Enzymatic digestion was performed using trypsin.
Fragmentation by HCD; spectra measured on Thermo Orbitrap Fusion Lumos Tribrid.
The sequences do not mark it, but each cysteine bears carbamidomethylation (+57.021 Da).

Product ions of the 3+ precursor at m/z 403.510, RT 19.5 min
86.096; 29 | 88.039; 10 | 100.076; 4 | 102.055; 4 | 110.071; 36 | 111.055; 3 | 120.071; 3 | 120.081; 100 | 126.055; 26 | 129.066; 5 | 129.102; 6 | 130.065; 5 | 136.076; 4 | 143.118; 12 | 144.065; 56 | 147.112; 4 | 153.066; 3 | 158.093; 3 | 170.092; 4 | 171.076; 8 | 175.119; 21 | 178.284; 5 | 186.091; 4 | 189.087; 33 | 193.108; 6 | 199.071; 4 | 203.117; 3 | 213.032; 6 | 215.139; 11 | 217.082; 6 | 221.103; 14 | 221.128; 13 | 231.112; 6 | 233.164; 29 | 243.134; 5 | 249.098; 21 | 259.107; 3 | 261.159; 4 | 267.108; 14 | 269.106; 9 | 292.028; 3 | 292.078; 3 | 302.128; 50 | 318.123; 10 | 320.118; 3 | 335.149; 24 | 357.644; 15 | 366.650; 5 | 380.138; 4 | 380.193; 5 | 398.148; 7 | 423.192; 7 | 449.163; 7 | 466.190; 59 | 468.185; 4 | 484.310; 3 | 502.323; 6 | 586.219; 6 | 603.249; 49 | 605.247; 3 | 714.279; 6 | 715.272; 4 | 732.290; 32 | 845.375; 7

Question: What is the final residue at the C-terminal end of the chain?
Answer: Arginine, R.

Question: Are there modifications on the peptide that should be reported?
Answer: No modification to report.

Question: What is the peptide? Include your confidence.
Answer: DTFLEHMCR
Assignment confidence: 99%
Alternatives: nothing close

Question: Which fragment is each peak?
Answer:
m/z 86.096: imm L/I
m/z 88.039: a1
m/z 102.055: imm E
m/z 110.071: imm H
m/z 120.081: imm F
m/z 158.093: y1-17
m/z 175.119: y1
m/z 189.087: a2
m/z 199.071: b2-18
m/z 215.139: internal LE-28
m/z 217.082: b2
m/z 233.164: internal FL-28
m/z 243.134: internal LE
m/z 249.098: internal EH-18
m/z 261.159: internal FL
m/z 267.108: internal EH
m/z 269.106: internal HM
m/z 292.078: internal MC
m/z 302.128: y4^2
m/z 318.123: y2-17
m/z 335.149: y2
m/z 357.644: y5-18^2
m/z 366.650: y5^2
m/z 380.138: internal EHM-18
m/z 380.193: internal LEH
m/z 398.148: internal EHM
m/z 423.192: y6^2
m/z 449.163: y3-17
m/z 466.190: y3
m/z 586.219: y4-17
m/z 603.249: y4
m/z 714.279: y5-18
m/z 732.290: y5
m/z 845.375: y6

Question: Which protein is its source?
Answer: Pyruvate kinase PKM (PKM, P14618), residues 24 to 32.

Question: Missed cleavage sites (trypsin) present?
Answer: Zero.

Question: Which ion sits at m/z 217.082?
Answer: Ion: b2. m/z: 217.082. Corresponds to the first 2 residues (DT), charge 1+.

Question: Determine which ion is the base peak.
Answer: The identity of the m/z 120.081 peak is imm F: the immonium ion of phenylalanine.